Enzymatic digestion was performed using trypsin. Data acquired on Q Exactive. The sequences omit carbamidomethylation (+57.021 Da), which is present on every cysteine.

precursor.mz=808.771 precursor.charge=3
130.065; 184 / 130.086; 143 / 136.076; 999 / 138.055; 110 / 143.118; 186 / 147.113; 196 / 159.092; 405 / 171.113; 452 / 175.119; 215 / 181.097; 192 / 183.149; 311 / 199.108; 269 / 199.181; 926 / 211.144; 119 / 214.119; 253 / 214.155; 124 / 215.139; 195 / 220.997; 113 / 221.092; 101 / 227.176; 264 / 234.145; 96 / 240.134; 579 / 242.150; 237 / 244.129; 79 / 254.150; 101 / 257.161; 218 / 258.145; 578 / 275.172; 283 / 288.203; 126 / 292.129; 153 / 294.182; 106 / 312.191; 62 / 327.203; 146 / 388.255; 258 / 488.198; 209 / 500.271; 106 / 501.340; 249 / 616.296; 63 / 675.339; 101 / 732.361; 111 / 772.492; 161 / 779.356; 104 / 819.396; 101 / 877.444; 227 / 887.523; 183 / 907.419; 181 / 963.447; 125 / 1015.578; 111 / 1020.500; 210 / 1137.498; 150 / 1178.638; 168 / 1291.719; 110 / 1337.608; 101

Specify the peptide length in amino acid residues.
Residues: 21.

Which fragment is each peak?
147.113: y1 +K, 275.172: y2 +Q, 388.255: y3 +I, 501.340: y4 +L, 772.492: y7 +GTL, 887.523: y8 +D, 1015.578: y9 +Q, 1178.638: y10 +Y, 1291.719: y11 +I, 227.176: b2 +LI, 130.086: y1-NH3, 257.161: y2-H2O, 258.145: y2-NH3, 199.181: a2, 171.113: PT-CO internal, 181.097: PT-H2O internal, 183.149: IP-CO internal, 199.108: PT internal, 211.144: IP internal, 214.155: QI-CO internal, 215.139: TL internal, 242.150: QI internal, 244.129: DK internal, 292.129: YQ internal, 294.182: IPT-H2O internal, 312.191: IPT internal, 488.198: PTSSD internal, 616.296: PTSSDK internal, 136.076: Imm-Y

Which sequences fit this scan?
LIPTSSDKYQIYQDGTLLIQK, 99%

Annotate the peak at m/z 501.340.
The annotation at m/z 501.340 is y4, which stands for the last 4 residues (LIQK), charge 1+.